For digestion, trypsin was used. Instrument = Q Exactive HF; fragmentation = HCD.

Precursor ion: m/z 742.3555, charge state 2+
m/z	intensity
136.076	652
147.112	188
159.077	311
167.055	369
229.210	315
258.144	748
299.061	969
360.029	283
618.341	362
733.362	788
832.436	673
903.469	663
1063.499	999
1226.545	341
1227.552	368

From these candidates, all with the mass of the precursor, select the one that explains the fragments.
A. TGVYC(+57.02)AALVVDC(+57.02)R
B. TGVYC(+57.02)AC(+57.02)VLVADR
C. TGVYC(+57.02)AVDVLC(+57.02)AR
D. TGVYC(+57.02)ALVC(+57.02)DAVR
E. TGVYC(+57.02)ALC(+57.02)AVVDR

Answer: C

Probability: 99%
Ion assignments: 136.076 -> Y immonium, 159.077 -> b2, 258.144 -> b3, 618.341 -> y5, 733.362 -> y6, 832.436 -> y7, 903.469 -> y8, 1063.499 -> y9, 1226.545 -> y10, 1227.552 -> y10 M+1